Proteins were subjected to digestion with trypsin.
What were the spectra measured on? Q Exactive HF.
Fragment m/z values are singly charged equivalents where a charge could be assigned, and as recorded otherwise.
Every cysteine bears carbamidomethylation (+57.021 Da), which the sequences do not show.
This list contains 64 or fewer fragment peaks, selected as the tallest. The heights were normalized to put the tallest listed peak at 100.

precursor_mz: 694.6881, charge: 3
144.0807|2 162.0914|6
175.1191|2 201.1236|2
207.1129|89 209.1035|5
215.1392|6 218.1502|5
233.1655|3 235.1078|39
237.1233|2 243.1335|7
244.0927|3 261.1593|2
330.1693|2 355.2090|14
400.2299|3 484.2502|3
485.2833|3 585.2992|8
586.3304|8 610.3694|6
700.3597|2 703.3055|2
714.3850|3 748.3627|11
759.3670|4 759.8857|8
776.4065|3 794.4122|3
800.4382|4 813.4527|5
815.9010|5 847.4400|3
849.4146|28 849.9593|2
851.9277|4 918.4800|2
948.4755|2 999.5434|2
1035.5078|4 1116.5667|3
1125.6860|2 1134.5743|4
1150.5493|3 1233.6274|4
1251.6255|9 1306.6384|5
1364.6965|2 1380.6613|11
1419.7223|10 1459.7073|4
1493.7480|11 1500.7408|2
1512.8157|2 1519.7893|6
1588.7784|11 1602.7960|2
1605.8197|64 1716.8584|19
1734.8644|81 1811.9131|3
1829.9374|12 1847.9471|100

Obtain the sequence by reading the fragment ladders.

Precursor (3+) at m/z 694.6881: neutral mass 2081.042 Da.

The y series is read from the C-terminus and starts from water plus a proton (19.018):
y2 218.1502: +199.1324 = maybe A + K; order not shown
y3 355.2090: +137.0588 = H
y4 484.2502: +129.0412 = E
y5 585.2992: +101.0490 = T
y6 748.3627: +163.0635 = Y
y7 849.4146: +101.0519 = T
y8 948.4755: +99.0609 = V
y9 1035.5078: +87.0323 = S
y10 1150.5493: +115.0415 = D
y11 1306.6384: +156.0891 = R
y12 1419.7223: +113.0839 = L/I
y? 1605.8197: +186.0974 = maybe W, or S + V; order not shown
y? 1734.8644: +129.0447 = E
y? 1847.9471: +113.0827 = L/I
Delta mass, final y ion to intact peptide (MH+): 234.10 = maybe A + Y, or F + S, or H + P; order not shown

b ladder (N-terminus first), start = proton (1.007):
b2 235.1078: +234.1005 = maybe A + Y, or F + S, or H + P; order not shown
b? 1134.5743: +899.4665 = an open gap

Partial sequence: (234.1005 Da)LE(186.0974 Da)LRDSVTYTEH(199.1324 Da). L = Leu or Ile.

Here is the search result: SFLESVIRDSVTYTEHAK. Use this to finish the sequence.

Gap 234.1005 -> SF (234.100)
Gap 186.0974 -> SV (186.100)
Gap 199.1324 -> AK (199.132)
Calculated mass 2081.043 Da; observed 2081.042 Da.

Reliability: 99%
Identified fragments: 201.1236 [y2-NH3], 207.1129 [a2], 209.1035 [internal HA], 215.1392 [internal LE-CO], 218.1502 [y2], 233.1655 [internal FL-CO], 235.1078 [b2], 243.1335 [internal LE], 261.1593 [internal FL], 355.2090 [y3], 484.2502 [y4], 585.2992 [y5], 748.3627 [y6], 794.4122 [y14-H2O^2+], 849.4146 [y7], 948.4755 [y8], 1035.5078 [y9], 1116.5667 [b10-H2O], 1134.5743 [b10], 1150.5493 [y10], 1306.6384 [y11], 1419.7223 [y12], 1588.7784 [y14-NH3], 1605.8197 [y14], 1716.8584 [y15-H2O], 1734.8644 [y15], 1829.9374 [y16-H2O], 1847.9471 [y16]